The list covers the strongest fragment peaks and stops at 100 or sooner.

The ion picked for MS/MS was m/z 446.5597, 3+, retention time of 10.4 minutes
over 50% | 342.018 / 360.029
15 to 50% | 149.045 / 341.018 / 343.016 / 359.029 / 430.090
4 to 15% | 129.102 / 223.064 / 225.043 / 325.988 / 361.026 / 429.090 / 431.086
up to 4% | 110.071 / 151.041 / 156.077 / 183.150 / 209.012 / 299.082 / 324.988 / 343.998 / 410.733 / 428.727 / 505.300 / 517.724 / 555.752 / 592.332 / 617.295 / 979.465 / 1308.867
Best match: KVMEEESTEKK, probability 90%
Calculated mass: 1336.6544 Da
Precursor error: +2.1 ppm
Intensity explained: 3%
Bonds covered: 5 of 10
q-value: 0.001
From protein: La-related protein 7 (LARP7, Q4G0J3)
Position in protein: 10-20
Order not fixed by the main ion series: K1-V2, T8-K11
Annotated peaks: 505.300 = y4, 592.332 = y5 +S, 979.465 = y8 +EEE, 555.752 = y9++ +M, 617.295 = b5, 129.102 = y1-H2O

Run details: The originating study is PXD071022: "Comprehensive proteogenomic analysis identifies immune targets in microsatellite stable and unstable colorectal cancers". The sample was obtained from Homo sapiens. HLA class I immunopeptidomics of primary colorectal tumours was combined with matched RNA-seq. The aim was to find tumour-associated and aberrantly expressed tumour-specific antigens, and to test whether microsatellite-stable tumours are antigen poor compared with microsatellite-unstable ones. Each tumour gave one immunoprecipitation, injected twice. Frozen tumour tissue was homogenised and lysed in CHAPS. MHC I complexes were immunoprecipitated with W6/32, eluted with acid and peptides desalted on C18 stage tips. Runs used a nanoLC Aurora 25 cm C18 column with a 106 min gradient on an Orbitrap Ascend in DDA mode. Sample details: material: primary tumor tissue (colon); clinical group: colorectal adenocarcinoma; extract: HLA class I peptides (W6/32 immunoprecipitation). Take into account that no protease digestion was applied to these peptides. Instrument: Orbitrap Ascend.